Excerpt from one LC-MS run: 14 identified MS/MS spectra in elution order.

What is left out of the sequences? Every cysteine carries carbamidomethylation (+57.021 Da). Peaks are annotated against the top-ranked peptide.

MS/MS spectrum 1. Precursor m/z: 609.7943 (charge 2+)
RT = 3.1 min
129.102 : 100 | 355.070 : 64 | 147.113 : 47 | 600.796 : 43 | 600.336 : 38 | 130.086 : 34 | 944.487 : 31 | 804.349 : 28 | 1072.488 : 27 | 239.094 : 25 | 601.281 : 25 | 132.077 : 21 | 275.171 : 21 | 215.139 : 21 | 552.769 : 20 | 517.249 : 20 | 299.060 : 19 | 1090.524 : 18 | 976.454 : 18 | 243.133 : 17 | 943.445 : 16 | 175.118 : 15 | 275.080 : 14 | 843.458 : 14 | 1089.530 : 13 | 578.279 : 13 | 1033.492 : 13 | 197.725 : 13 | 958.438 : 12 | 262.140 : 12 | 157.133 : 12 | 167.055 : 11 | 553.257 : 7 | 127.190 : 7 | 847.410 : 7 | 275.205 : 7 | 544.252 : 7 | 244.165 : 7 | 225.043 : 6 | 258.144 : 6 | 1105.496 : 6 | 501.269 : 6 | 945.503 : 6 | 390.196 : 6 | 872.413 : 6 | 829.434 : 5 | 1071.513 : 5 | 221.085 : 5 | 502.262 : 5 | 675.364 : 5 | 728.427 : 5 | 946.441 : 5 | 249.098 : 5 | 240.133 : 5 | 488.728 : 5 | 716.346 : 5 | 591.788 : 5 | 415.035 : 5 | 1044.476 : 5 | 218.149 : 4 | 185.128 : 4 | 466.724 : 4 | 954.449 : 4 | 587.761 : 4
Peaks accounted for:
y1+ +K	147.113
y2+ +A	218.149
y3+ +G	275.171
y4+ +D	390.196
y6+ +PL	600.336
y7+ +K	728.427
y8+ +D	843.458
y9+ +T	944.487
y10++ +C	552.769
b2+ +NC	275.080
y1-H2O+	129.102
y1-NH3+	130.086
y3-NH3+	258.144
y10-NH3++	544.252
parent-H2O++	600.796
parent-NH3++	601.281
Putative peptide: NCTDKPLDGAK
Conf.: high

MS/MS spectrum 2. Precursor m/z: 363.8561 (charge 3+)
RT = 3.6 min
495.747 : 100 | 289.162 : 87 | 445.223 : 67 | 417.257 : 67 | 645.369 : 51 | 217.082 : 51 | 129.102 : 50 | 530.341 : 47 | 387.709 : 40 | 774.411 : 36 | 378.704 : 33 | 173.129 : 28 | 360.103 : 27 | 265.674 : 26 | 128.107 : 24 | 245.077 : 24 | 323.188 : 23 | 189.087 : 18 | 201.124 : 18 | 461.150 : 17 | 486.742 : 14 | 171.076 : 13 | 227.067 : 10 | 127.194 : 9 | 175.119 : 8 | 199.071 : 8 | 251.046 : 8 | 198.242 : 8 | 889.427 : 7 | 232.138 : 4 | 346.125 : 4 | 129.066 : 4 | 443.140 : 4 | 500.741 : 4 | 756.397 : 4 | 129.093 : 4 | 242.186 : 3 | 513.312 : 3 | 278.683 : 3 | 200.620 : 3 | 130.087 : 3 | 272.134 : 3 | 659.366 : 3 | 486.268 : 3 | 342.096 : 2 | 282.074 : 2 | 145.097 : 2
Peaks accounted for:
y1+ +R	175.119
y2+ +G	232.138
y3+ +G	289.162
y4+ +K	417.257
y5+ +L	530.341
y5++	265.674
y6+ +D	645.369
y6++	323.188
y7+ +E	774.411
y7++	387.709
y8++ +D	445.223
y9++ +T	495.747
b2+ +VT	201.124
y3-NH3+	272.134
y4-NH3++	200.620
y5-NH3+	513.312
y7-H2O+	756.397
y7-H2O++	378.704
y9-H2O++	486.742
a2+	173.129
internal-TD-CO	189.087
internal-TD-H2O	199.071
internal-TD	217.082
internal-DE-H2O	227.067
internal-LK	242.186
internal-DE	245.077
internal-DED-H2O	342.096
internal-TDE	346.125
internal-DED	360.103
internal-TDED	461.150
Putative peptide: VTDEDLKGGR
Conf.: high

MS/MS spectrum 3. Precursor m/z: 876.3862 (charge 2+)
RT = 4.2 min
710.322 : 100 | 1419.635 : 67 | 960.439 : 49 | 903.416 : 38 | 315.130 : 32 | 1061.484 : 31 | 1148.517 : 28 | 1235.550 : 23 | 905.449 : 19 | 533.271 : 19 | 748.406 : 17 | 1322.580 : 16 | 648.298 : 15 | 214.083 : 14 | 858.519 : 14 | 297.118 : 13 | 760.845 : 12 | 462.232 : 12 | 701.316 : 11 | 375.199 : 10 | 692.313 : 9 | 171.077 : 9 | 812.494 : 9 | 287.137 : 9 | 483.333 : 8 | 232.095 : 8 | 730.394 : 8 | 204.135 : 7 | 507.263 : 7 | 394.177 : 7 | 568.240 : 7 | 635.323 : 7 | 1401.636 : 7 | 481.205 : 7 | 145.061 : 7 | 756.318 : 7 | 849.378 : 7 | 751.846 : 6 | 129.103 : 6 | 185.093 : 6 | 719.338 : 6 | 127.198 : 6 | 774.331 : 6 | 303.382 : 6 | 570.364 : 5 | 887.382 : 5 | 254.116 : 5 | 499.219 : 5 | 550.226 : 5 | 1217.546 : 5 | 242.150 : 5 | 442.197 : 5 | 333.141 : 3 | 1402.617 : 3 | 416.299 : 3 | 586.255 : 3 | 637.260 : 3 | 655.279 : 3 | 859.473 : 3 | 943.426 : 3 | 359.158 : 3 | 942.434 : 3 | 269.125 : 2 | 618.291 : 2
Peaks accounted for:
y2+ +GK	204.135
y4+ +GN	375.199
y5+ +S	462.232
y6+ +A	533.271
y7+ +D	648.298
y8+ +A	719.338
y10+ +PS	903.416
y11+ +G	960.439
y12+ +T	1061.484
y13+ +S	1148.517
y14+ +S	1235.550
y15+ +S	1322.580
y16+ +P	1419.635
y16++	710.322
y17++ +T	760.845
b2+ +SG	145.061
b3+ +S	232.095
b4+ +T	333.141
y1-H2O+	129.103
y8-H2O+	701.316
y11-H2O+	942.434
y14-H2O+	1217.546
y16-H2O+	1401.636
y16-NH3+	1402.617
y17-H2O++	751.846
b3-H2O+	214.083
b4-H2O+	315.130
b6-H2O+	499.219
b7-H2O+	586.255
b9-H2O+	774.331
internal-PS	185.093
internal-PSSS	359.158
Putative peptide: SGSTPSSSTGPSADASGNGK
Conf.: high

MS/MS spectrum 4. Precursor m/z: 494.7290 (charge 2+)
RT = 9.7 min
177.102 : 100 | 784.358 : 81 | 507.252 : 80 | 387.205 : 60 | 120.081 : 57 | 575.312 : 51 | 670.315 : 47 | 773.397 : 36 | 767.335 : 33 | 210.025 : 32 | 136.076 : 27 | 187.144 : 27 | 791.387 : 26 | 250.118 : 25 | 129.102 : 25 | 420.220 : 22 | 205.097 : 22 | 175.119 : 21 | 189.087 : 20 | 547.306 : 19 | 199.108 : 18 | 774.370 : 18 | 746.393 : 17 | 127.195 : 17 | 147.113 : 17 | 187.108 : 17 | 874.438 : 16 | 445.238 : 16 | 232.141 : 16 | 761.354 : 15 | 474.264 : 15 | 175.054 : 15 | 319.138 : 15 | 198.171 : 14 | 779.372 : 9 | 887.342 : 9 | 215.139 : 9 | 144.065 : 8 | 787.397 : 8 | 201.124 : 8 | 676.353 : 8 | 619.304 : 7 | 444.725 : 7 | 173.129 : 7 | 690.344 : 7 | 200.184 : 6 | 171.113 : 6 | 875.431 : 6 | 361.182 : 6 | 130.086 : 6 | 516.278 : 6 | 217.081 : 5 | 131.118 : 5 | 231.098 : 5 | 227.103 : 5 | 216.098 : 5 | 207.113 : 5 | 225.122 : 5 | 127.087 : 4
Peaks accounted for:
y1+ +R	175.119
y4+ +SGT	420.220
y5+ +S	507.252
y6+ +Y	670.315
y7+ +N	784.358
b2+ +GF	205.097
b3+ +N	319.138
y7-NH3+	767.335
a2+	177.102
F immonium	120.081
Y immonium	136.076
Putative peptide: GFNYSSGTR
Conf.: high

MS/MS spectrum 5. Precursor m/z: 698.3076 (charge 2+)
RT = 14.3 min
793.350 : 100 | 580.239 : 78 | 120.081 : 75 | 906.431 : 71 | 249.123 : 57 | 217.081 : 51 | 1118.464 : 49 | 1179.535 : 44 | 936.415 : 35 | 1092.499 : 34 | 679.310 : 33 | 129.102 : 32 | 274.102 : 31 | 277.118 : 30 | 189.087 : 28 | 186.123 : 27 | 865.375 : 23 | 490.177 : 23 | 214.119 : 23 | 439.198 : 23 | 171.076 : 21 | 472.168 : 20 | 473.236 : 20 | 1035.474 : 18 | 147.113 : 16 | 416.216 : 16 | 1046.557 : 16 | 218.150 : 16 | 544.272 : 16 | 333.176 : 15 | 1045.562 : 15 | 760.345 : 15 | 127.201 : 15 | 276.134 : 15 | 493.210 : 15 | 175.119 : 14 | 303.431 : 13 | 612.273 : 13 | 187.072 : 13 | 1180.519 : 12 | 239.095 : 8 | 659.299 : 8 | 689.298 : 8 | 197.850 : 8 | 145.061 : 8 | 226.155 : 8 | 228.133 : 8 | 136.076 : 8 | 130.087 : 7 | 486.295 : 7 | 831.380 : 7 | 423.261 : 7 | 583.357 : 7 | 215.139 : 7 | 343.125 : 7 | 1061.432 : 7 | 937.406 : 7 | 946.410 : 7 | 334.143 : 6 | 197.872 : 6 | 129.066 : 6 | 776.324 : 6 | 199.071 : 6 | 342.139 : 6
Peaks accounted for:
y1+ +K	147.113
y2+ +A	218.150
y3+ +D	333.176
y4+ +C	493.210
y5+ +S	580.239
y6+ +V	679.310
y7+ +N	793.350
y8+ +I	906.431
y9+ +E	1035.474
y10+ +G	1092.499
y11+ +S	1179.535
b2+ +TD	217.081
b5+ +SGE	490.177
y1-H2O+	129.102
y1-NH3+	130.087
y7-NH3+	776.324
b2-H2O+	199.071
b4-H2O+	343.125
b5-H2O+	472.168
a2+	189.087
parent-H2O++	689.298
internal-SG	145.061
internal-NV-CO	186.123
internal-GE	187.072
internal-NV	214.119
internal-IN	228.133
internal-SGE	274.102
Putative peptide: TDSGEINVSCDAK
Conf.: high

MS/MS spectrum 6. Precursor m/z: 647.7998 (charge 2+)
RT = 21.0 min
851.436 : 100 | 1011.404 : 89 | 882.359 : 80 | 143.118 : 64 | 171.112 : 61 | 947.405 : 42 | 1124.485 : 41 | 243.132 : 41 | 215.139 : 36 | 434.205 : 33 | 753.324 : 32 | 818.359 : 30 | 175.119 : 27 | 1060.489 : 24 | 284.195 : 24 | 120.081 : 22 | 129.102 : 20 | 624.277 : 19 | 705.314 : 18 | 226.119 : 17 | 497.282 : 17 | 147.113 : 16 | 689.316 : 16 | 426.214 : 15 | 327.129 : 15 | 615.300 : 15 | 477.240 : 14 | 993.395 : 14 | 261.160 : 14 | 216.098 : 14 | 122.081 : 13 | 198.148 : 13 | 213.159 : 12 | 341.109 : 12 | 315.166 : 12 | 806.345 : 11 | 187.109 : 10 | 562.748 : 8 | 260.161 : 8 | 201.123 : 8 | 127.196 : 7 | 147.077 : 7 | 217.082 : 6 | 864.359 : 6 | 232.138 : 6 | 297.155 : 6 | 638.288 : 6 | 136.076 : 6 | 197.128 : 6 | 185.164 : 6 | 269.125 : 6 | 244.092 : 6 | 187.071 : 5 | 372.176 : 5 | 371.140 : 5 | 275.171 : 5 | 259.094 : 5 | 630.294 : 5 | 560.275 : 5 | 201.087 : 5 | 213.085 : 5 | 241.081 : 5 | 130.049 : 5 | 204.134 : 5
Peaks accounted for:
y1+ +R	175.119
y4+ +TNS	477.240
y5+ +M(+15.99)	624.277
y6+ +E	753.324
y7+ +E	882.359
y8+ +E	1011.404
y9+ +I	1124.485
y9++	562.748
b2+ +AV	171.112
b3+ +I	284.195
b7+	818.359
y5-CH4SO+	560.275
y6-CH4SO+	689.316
y7-H2O+	864.359
y8-CH4SO+	947.405
y8-H2O+	993.395
y9-CH4SO+	1060.489
a2+	143.118
internal-VI-CO	185.164
internal-VI	213.159
internal-IE-CO	215.139
internal-TN	216.098
internal-EE-H2O	241.081
internal-IE	243.132
internal-EE	259.094
internal-IEE	372.176
Putative peptide: AVIEEEM(+15.99)TNSR
Conf.: high

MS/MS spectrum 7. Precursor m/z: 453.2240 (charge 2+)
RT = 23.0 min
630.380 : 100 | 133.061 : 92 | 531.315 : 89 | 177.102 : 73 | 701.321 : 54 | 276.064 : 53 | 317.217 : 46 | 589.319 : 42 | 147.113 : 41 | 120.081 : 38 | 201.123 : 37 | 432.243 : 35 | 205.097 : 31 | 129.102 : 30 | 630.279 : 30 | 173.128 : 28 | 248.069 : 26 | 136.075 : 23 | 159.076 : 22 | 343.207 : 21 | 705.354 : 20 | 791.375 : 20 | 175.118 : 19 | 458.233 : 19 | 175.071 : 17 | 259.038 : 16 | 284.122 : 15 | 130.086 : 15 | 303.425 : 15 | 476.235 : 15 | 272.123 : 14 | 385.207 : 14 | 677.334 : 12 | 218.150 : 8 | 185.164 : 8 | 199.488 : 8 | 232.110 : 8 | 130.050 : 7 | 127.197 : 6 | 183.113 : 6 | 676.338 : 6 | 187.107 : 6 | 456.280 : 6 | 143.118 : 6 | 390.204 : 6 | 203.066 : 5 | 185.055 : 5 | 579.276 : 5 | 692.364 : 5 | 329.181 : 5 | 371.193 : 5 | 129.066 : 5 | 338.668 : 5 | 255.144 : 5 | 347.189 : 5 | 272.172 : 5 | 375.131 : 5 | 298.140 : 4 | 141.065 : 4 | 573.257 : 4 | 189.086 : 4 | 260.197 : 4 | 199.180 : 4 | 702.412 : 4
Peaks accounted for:
y1+ +K	147.113
y2+ +L	260.197
y3+ +G	317.217
y4+ +D	432.243
y5+ +V	531.315
y6+ +V	630.380
b2+ +DC	276.064
b3+ +V	375.131
y1-H2O+	129.102
y1-NH3+	130.086
a2+	248.069
internal-VDG	272.123
internal-VVDG	371.193
internal-VDGL	385.207
Putative peptide: DCVVDGLK
Conf.: high

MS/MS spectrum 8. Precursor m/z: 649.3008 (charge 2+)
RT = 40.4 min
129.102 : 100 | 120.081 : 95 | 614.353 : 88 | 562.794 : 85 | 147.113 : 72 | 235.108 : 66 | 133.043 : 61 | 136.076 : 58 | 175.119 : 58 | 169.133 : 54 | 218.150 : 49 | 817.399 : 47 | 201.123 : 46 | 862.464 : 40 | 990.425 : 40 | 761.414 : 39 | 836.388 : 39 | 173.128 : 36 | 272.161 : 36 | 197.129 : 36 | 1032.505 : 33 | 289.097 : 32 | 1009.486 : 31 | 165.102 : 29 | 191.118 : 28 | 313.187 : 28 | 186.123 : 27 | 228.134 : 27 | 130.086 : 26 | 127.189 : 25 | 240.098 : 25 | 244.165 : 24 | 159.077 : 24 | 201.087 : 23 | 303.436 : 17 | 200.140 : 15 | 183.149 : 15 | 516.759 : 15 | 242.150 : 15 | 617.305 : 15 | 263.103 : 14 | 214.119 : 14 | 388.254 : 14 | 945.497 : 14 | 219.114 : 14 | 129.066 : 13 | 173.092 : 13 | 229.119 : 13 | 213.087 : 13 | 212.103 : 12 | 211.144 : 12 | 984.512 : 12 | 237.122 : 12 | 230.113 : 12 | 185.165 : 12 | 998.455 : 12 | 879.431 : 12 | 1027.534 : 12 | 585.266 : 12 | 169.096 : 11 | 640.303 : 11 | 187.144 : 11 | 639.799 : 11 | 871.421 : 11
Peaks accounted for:
y1+ +K	147.113
y2+ +A	218.150
y4+ +AV	388.254
y6+ +PE	614.353
y7+ +F	761.414
y8+ +T	862.464
y9+ +M(+15.99)	1009.486
y10++ +C	585.266
b2+ +AG	129.066
b3+ +C	289.097
y1-H2O+	129.102
y1-NH3+	130.086
y2-H2O+	200.140
y2-NH3+	201.123
y9-CH4SO+	945.497
parent-H2O++	640.303
internal-AVA	242.150
F immonium	120.081
C(cam) immonium	133.043
Putative peptide: AGCM(+15.99)TFPEAVAK
Conf.: high

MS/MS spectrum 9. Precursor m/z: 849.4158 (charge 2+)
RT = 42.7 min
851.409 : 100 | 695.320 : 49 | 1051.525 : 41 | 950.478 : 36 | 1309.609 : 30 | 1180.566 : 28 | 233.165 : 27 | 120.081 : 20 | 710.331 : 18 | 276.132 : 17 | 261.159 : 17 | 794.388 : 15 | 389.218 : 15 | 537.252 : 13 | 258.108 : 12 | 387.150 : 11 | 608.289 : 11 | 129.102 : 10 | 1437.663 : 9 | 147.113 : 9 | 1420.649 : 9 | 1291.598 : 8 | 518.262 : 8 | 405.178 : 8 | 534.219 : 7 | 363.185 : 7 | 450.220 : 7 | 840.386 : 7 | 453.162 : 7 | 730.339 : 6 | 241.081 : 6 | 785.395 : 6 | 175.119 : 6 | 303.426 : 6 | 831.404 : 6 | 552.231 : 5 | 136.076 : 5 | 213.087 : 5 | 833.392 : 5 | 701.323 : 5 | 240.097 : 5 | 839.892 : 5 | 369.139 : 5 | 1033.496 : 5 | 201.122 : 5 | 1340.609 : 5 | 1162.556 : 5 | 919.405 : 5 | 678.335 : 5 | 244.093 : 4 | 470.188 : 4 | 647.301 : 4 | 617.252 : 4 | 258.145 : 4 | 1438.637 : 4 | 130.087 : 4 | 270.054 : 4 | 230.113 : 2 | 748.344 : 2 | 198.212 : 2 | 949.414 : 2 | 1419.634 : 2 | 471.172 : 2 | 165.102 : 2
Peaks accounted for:
y1+ +K	147.113
y3+ +SE	363.185
y4+ +S	450.220
y5+ +S	537.252
y6+ +A	608.289
y7+ +S	695.320
y8+ +V	794.388
y9+ +G	851.409
y10+ +V	950.478
y11+ +T	1051.525
y12+ +E	1180.566
y13+ +E	1309.609
y14+ +Q	1437.663
b2+ +IF	261.159
b3+ +Q	389.218
b4+ +E	518.262
b5+ +E	647.301
b6+ +T	748.344
y1-H2O+	129.102
y1-NH3+	130.087
y2-H2O+	258.145
y9-H2O+	833.392
y12-H2O+	1162.556
y13-H2O+	1291.598
y14-NH3+	1420.649
y14-H2O++	710.331
b6-H2O+	730.339
a2+	233.165
internal-TV	201.122
internal-QE-CO	230.113
internal-QE-H2O	240.097
internal-QE	258.108
internal-FQ	276.132
internal-QEE-H2O	369.139
internal-QEE	387.150
internal-FQE	405.178
internal-FQEE	534.219
F immonium	120.081
Putative peptide: IFQEETVGVSASSSEK
Conf.: high

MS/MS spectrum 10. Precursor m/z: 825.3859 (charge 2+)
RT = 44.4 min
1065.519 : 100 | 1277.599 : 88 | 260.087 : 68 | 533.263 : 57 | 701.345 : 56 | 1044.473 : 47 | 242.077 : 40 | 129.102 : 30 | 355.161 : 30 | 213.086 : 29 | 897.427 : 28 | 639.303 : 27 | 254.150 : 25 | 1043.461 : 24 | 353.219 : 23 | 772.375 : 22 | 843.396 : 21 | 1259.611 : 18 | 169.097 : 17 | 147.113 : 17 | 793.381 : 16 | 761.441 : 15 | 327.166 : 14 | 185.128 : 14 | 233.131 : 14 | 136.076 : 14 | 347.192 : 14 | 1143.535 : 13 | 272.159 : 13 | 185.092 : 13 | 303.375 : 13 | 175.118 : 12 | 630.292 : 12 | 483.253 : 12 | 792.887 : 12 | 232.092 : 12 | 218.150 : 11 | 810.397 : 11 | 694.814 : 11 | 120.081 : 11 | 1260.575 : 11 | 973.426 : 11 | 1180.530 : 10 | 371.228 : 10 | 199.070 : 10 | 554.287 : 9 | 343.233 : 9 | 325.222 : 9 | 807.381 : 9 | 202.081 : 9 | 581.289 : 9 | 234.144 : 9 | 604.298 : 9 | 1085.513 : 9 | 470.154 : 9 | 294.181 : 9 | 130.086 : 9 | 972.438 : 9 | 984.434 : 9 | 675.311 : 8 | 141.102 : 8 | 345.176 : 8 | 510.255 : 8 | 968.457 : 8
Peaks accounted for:
y1+ +K	147.113
y2+ +F	294.181
y7+	810.397
y8+ +S	897.427
y10+ +PA	1065.519
y10++	533.263
y12+ +PD	1277.599
y12++	639.303
b3+ +DGS	260.087
y1-H2O+	129.102
y1-NH3+	130.086
y12-NH3+	1260.575
y12-H2O++	630.292
b3-H2O+	242.077
b4-H2O+	355.161
a3+	232.092
internal-PA-CO	141.102
internal-PA	169.097
internal-PD-CO	185.092
internal-PD	213.086
F immonium	120.081
Putative peptide: DGSLPDPASTTNAEFK
Conf.: high

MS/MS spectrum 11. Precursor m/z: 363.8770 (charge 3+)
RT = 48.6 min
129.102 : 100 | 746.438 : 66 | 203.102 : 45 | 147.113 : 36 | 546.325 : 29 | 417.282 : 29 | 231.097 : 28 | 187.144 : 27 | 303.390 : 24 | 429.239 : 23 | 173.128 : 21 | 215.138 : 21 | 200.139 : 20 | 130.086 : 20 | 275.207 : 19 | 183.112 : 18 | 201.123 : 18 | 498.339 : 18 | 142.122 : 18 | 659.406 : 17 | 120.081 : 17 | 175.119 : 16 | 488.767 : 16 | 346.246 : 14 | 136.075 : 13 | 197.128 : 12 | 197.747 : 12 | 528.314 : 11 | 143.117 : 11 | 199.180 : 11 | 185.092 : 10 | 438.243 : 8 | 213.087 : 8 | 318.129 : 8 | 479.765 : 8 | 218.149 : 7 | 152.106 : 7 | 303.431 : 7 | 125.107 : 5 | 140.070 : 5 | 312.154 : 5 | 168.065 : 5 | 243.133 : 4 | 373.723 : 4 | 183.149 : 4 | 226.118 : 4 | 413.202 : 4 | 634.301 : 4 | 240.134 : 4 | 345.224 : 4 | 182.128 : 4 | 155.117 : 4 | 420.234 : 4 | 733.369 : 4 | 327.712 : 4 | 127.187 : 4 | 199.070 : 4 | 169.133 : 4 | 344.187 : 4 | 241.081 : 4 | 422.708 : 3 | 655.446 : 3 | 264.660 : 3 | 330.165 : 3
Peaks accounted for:
y1+ +K	147.113
y2+ +K	275.207
y3+ +A	346.246
y4+ +A	417.282
y5+ +E	546.325
y6+ +L	659.406
y7+ +S	746.438
y7++	373.723
y8++ +E	438.243
y9++ +T	488.767
b2+ +LT	215.138
y1-H2O+	129.102
y1-NH3+	130.086
y5-H2O+	528.314
y5-H2O++	264.660
y8-H2O++	429.239
y9-H2O++	479.765
b2-H2O+	197.128
b4-H2O+	413.202
a2+	187.144
internal-SL-CO	173.128
internal-SL-H2O	183.112
internal-AK	200.139
internal-SL	201.123
internal-TE-CO	203.102
internal-TE-H2O	213.087
internal-TE	231.097
internal-LE	243.133
internal-ESL-H2O	312.154
internal-TES	318.129
internal-ESL	330.165
Putative peptide: LTESLEAAKK
Conf.: high

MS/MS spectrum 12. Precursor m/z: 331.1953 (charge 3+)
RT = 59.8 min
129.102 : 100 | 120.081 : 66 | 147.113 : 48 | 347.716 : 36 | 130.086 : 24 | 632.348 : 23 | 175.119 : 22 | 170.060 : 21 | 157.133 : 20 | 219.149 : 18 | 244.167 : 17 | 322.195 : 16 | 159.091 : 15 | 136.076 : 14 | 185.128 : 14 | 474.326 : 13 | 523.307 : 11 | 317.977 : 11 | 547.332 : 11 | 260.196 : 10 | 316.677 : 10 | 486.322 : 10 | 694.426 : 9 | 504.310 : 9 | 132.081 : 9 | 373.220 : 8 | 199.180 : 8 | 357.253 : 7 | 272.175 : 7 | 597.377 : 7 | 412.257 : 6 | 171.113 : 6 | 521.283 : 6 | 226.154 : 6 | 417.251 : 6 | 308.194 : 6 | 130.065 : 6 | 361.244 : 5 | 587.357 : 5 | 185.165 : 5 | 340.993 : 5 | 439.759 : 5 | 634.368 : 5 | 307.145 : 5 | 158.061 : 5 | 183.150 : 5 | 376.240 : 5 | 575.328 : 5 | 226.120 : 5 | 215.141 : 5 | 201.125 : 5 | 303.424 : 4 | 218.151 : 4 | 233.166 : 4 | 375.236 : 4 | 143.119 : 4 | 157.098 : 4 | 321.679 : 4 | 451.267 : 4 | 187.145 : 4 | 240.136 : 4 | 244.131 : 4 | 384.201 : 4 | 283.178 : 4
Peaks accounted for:
y1+ +R	175.119
y7++	316.677
y8++ +I	373.220
b4+	417.251
b6+ +AS	575.328
b7+ +G	632.348
y5-NH3++	244.131
a2+	219.149
F immonium	120.081
Putative peptide: FVIGASGGKR
Conf.: high

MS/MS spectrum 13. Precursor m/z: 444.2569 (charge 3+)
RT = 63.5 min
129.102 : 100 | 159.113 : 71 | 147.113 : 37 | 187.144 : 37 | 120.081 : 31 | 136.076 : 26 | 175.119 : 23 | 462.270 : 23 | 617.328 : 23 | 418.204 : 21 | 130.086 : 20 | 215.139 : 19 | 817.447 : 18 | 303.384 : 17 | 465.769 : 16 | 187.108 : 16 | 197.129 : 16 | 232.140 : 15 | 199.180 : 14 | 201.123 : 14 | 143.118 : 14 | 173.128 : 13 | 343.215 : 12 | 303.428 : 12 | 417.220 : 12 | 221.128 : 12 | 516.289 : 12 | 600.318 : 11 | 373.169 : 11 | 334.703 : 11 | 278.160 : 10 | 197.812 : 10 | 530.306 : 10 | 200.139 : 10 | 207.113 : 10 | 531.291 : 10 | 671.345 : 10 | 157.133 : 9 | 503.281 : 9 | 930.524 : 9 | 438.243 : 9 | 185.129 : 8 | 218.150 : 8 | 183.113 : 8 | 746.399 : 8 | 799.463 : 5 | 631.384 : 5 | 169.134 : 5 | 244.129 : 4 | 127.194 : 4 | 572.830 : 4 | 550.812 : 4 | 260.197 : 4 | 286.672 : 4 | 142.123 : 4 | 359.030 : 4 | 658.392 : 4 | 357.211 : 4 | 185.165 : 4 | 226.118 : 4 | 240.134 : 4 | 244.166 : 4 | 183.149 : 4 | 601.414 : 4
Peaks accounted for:
y1+ +K	147.113
y2+ +I	260.197
y5+ +EKN	631.384
y6+ +D	746.399
y7+ +A	817.447
y8+ +L	930.524
y8++	465.769
y9++ +T	516.289
y10++ +L	572.830
b2+ +SV	187.108
y1-H2O+	129.102
y1-NH3+	130.086
y3-NH3+	357.211
a2+	159.113
internal-DEK	373.169
Putative peptide: SVLTLADEKNIK
Conf.: high

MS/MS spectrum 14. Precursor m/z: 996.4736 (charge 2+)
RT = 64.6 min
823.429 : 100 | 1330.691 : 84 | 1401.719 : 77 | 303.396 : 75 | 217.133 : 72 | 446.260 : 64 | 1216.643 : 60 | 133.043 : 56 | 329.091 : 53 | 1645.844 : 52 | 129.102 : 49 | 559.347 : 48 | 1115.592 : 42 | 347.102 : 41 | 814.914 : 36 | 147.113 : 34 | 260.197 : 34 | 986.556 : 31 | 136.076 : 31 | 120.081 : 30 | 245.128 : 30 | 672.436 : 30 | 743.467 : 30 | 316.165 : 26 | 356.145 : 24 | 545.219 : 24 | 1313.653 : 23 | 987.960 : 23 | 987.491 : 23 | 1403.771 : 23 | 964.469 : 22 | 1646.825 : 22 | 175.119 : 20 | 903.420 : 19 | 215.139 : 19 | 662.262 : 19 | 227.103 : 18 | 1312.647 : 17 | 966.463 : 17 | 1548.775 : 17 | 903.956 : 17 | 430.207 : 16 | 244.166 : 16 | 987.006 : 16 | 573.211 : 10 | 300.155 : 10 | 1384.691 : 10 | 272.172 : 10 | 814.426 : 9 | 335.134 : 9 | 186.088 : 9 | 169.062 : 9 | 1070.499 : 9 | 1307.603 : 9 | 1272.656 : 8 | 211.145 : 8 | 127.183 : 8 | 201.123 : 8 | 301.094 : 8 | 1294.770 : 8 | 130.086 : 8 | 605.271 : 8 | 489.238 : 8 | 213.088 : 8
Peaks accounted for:
y1+ +K	147.113
y2+ +I	260.197
y4+ +GE	446.260
y5+ +L	559.347
y6+ +L	672.436
y7+ +A	743.467
y9+ +NE	986.556
y10+ +E	1115.592
y11+ +T	1216.643
y12+ +N	1330.691
y13+ +A	1401.719
y14+ +F	1548.775
y15+ +P	1645.844
y15++	823.429
b3+ +EGC	347.102
b6+ +PFA	662.262
y1-H2O+	129.102
y1-NH3+	130.086
y12-NH3+	1313.653
y13-NH3+	1384.691
y15-H2O++	814.426
y15-NH3++	814.914
b2-H2O+	169.062
b3-H2O+	329.091
b5-H2O+	573.211
parent-NH3++	987.960
internal-AN	186.088
internal-PF-CO	217.133
internal-PF	245.128
internal-LGE	300.155
internal-PFA	316.165
internal-PFAN	430.207
F immonium	120.081
C(cam) immonium	133.043
Putative peptide: EGCPFANTENEALLGEIK
Conf.: high

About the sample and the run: The proteins underwent trypsin digestion. Fragmented by HCD.